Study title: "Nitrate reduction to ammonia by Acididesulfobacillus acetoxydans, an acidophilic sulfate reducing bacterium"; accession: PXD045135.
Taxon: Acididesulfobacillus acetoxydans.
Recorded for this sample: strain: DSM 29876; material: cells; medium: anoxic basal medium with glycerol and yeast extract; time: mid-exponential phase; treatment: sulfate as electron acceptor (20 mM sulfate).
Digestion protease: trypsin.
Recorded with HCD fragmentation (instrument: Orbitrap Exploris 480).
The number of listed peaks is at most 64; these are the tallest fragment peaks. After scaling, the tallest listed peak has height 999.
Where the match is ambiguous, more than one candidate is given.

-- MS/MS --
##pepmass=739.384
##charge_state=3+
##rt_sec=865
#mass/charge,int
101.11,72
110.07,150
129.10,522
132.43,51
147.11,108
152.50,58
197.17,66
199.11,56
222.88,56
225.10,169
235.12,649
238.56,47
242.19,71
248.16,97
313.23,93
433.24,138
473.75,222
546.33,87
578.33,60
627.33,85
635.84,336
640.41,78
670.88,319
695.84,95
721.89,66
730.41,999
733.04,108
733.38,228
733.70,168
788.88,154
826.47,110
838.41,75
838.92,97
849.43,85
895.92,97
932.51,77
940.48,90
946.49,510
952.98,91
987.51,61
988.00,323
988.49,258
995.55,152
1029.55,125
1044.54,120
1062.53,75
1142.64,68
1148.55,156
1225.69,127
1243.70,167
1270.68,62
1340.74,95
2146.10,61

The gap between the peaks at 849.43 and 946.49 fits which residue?
Observed difference: 97.06. Matching residue: proline (P). Residue mass: 97.05.

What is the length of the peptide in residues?
Length: 22 residues.

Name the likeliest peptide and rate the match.
KLALDVADNKSDPGEATTAATK (very likely, 90%)

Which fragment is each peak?
a1 101.11
y1-H2O 129.10
y1 147.11
b2 242.19
y2 248.16
b3 313.23
y10++ 473.75
b11++ 578.33
b12-NH3++ 627.33
b12++ 635.84
b6 640.41
y14++ 695.84
precursor-H2O+++ 733.38
precursor-NH3+++ 733.70
y16++ 788.88
b8 826.47
y17++ 838.41
y17++ iso1 838.92
y9 849.43
y18++ 895.92
b19-H2O++ 940.48
y10 946.49
y20++ 988.00
y21++ 1044.54
y12 1148.55
b12 1270.68